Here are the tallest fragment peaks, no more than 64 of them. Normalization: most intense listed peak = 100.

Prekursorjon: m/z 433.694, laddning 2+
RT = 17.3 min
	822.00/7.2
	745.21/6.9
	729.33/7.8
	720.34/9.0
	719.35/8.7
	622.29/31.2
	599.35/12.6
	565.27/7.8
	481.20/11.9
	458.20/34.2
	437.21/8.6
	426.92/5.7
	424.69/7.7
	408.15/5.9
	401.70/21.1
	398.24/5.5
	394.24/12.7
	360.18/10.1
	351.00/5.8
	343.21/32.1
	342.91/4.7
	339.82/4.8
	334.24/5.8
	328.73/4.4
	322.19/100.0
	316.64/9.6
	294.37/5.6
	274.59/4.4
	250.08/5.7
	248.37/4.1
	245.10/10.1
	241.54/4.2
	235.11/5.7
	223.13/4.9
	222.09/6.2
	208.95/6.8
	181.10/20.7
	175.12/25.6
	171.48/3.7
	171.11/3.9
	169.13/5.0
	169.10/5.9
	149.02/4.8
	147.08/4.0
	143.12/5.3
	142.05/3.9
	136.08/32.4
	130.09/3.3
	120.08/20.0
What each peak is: y1 +R = 175.12, y2 +F = 322.19, y3 +D = 437.21, y5 +GA = 565.27, y6 +G = 622.29, y7 +P = 719.35, y7++ = 360.18, b2 +M(ox)P = 245.10, b2-CH4SO = 181.10, b6-CH4SO = 481.20, parent-CH4SO++ = 401.70, parent-H2O++ = 424.69, Imm-F = 120.08
Assignment: M(ox)PGGADFR
Match confidence: 0.99
Mods: oxidation on M1 | Chemical formula: C36H55N11O12S | Theoretical neutral mass: 865.3752 Da | Intensity explained: 49% | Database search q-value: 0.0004 | Protein's organism: Candidatus Thiodictyon | Precursor neutral mass: 865.373 Da

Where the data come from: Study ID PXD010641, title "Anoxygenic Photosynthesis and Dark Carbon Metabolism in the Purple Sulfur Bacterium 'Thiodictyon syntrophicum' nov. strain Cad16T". In terms of species, the sample is from Candidatus Thiodictyon syntrophicum str. Cad16. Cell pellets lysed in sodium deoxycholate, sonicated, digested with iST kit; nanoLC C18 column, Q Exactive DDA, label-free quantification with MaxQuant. Experimental condition: strain: Cad16T; genome: GCA_002813775.1; material: cells from in situ dialysis bag culture; medium: autotrophic Pfennig's medium II; setting: Lake Cadagno chemocline, in situ. Proteolysis was carried out with trypsin. The instrument was Q Exactive, and the fragmentation method was HCD.